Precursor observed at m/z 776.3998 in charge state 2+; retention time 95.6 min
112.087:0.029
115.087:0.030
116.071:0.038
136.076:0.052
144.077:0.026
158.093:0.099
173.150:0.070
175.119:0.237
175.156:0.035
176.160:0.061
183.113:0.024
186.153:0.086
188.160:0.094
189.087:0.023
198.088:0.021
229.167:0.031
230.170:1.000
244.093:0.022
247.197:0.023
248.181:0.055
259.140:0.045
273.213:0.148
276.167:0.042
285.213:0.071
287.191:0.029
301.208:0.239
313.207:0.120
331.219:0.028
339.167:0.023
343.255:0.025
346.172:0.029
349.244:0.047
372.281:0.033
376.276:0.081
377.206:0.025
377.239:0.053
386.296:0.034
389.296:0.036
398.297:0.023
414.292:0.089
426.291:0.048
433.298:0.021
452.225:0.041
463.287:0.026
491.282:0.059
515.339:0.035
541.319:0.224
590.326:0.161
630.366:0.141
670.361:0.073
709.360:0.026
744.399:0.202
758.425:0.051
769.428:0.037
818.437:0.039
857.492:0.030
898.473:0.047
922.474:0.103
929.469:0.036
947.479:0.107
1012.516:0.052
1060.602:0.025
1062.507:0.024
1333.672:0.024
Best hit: (tmt)-M(ox)LDEVEGGLSTR
Confidence: very strong, 99%
Next best: none close
Mods: a TMT 6/10/11-plex tag on the N-terminus and oxidation on M1; Formula: C61[13C]4H111N16[15N]O24S; Theoretical neutral mass: 1550.7813 Da; Precursor error: +2.4 ppm; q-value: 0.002
What each peak is: 175.119 y1 +R, 276.167 y2 +T, 590.326 y6, 818.437 y8 +VE, 947.479 y9 +E, 1062.507 y10 +D, 377.206 b1 +(tmt)-M(ox), 158.093 y1-NH3, 259.140 y2-NH3, 346.172 y3-NH3, 929.469 y9-H2O, 426.291 b2-CH4SO, 541.319 b3-CH4SO, 670.361 b4-CH4SO, 769.428 b5-CH4SO, 898.473 b6-CH4SO, 1012.516 b8-CH4SO, 744.399 precursor-CH4SO++, 112.087 immonium R-NH3, 230.170 intact tag

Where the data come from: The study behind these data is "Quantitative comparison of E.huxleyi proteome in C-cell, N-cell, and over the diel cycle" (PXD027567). Sample species: Emiliania huxleyi. Enzyme used for proteolysis: trypsin. Instrument: Q Exactive HF; fragmentation: HCD.